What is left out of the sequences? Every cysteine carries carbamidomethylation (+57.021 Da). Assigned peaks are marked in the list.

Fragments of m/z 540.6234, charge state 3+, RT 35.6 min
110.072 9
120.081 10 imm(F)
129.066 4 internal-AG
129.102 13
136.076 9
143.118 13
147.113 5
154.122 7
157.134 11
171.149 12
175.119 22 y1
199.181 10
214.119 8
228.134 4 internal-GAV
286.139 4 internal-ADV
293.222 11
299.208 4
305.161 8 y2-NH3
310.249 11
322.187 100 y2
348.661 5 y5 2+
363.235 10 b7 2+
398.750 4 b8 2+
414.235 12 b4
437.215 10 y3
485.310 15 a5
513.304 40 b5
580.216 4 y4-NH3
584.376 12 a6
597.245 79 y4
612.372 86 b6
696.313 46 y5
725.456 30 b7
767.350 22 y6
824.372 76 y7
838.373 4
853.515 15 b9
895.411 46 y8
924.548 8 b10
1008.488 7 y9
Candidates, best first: {"KADVVVLAGAVCDFR": "99%"}
Mods: only the fixed ones
Chemical formula: C71H118N20O21S
Precursor error: -1.1 ppm
Intensity explained: 84%
Cleavages seen: 11 of 14
Species: Mus musculus

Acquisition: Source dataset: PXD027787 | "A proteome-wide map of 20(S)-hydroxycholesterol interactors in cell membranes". Sample species: Mus musculus. Conditions of this sample: strain: NIH3T3; material: cell lysate; extract: biotinylated 20(S)-hydroxycholesterol probe pulldown. The protein sample was treated with trypsin for digestion. Precursor fragmentation: HCD.